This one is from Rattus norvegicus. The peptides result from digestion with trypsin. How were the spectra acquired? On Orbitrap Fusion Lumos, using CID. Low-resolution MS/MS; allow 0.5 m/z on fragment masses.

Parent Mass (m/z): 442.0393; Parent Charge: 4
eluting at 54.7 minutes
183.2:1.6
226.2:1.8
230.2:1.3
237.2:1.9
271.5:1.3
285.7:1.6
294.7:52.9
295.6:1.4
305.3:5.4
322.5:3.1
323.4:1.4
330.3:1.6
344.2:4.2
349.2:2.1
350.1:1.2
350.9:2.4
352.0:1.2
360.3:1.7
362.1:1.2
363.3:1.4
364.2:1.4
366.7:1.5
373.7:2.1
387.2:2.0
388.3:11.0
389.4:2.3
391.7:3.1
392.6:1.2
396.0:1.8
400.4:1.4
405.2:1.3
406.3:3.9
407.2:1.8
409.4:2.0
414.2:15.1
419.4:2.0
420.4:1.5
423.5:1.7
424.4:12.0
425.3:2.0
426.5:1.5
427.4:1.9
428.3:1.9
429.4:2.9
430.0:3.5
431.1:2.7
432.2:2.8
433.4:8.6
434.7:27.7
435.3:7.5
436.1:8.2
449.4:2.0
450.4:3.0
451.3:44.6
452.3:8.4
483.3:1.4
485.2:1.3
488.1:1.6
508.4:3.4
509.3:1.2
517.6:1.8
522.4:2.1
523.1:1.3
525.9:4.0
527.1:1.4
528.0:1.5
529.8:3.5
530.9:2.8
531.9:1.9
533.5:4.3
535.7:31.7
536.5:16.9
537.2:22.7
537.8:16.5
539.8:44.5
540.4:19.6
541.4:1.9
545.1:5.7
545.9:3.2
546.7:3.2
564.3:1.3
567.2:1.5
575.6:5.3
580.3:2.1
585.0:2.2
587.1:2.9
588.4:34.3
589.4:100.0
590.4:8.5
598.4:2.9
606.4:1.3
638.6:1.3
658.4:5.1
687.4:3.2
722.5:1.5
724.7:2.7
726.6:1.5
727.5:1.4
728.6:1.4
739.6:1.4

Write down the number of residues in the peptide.
It contains 7 residues.

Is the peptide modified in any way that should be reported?
Yes, the following: a TMTpro tag on the N-terminus, a TMTpro tag on K2 and a TMTpro tag on K7.

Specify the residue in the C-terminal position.
K, lysine.

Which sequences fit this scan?
[TMTpro]-MK[TMTpro]PIVHK[TMTpro], very strong

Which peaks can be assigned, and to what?
y2^2+: 294.7
b2^2+: 434.7
b1: 436.1
y1: 451.3
y1 M+1: 452.3
b4^2+: 539.8
y2: 588.4
b5^2+: 589.4
y3: 687.4

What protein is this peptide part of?
SH3 and multiple ankyrin repeat domains protein 2 (Shank2, Q9QX74), residues 1177 to 1183 (other genes whose proteins hold it: 1).

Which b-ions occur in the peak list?
b1, b2, b4 and b5.

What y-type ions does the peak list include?
y1, y2 and y3.